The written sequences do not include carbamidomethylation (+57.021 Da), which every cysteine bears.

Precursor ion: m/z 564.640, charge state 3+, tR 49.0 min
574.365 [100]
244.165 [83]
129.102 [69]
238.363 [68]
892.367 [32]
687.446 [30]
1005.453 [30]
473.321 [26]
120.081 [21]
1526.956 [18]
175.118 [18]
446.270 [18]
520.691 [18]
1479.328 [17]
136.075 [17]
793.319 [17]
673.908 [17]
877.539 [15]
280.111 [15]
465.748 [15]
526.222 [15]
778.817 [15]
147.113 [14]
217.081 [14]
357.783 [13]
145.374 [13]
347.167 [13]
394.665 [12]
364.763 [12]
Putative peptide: DDN[+0.9840]GRFSVLITGLRK [0.95]
Modified residues: deamidation on N3
Molecular formula: C73H122N22O24
Theoretical neutral mass: 1690.9002 Da
Bond coverage: 8 of 14
Species: Rattus norvegicus
Observed mass: 1690.898 Da
Residues whose order the peaks leave open: D1-N3, G4-R5, F6-S7, G12-R14
Peak labels:
574.365,y5
129.102,y1-H2O
892.367,b8
687.446,y6
1005.453,b9
473.321,y4
120.081,Imm-F
793.319,b7
673.908,y12++
280.111,b5++
147.113,y1

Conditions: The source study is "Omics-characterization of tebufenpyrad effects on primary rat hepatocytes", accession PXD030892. The sample is from Rattus norvegicus. Conditions of this sample: treatment: vehicle (DMSO); dose: 0 µM (1% DMSO); time: 24 h. The peptides come from proteins digested with trypsin. The peptides were measured on Q Exactive.